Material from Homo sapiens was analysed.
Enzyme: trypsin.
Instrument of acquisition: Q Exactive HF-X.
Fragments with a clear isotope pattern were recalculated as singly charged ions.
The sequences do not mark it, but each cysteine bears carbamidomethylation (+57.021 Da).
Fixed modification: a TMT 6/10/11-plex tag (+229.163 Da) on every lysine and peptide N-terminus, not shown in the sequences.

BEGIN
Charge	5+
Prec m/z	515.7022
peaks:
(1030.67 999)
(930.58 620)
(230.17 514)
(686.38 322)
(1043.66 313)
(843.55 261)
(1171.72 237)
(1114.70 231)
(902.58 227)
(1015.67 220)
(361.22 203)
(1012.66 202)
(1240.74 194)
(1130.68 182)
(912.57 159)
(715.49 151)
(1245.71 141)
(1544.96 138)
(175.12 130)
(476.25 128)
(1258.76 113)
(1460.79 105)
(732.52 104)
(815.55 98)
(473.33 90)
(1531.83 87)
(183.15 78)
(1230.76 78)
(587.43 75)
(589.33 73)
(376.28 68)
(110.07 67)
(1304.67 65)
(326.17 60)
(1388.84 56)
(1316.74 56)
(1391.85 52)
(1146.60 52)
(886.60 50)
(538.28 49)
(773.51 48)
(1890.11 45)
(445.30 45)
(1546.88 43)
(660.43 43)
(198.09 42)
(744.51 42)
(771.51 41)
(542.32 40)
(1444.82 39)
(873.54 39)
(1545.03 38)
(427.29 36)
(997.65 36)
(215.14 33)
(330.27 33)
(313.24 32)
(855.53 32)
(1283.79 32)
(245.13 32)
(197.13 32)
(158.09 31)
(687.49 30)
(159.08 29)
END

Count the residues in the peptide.
A total of 18 residues.

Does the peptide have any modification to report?
No.

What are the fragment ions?
y1-17 at 158.09, internal-SA at 159.08, y1 at 175.12, cleaved tag at 230.17, y2-17 at 245.13, internal-PID at 326.17, y3 at 361.22, internal-SK-18 at 427.29, internal-SK at 445.30, y4 at 476.25, b1 at 587.43, y5 at 589.33, y6 at 686.38, a2 at 687.49, b2 at 715.49, a3 at 815.55, b3 at 843.55, a4 at 902.58, b4-18 at 912.57, b4 at 930.58, a5 at 1015.67, b5 at 1043.66, b6 at 1114.70, y8 at 1130.68, b7 at 1171.72, a8 at 1230.76, b8-18 at 1240.74, y9 at 1245.71, b8 at 1258.76, y10 at 1316.74, b10 at 1444.82, y12 at 1460.79

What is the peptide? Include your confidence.
KQQSIAGSADSKPIDVSR
Estimated probability: 99%

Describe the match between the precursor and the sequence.
0.0 ppm, based on a calculated m/z of 515.7022.

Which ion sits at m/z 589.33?
That's y5 at m/z 589.33, in other words the last 5 residues (IDVSR), charge 1+.

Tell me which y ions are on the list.
y1, y3, y4, y5, y6, y8, y9, y10 and y12.

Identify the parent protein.
Aminoacyl tRNA synthase complex-interacting multifunctional protein 1 (AIMP1, Q12904), residues 137 to 154.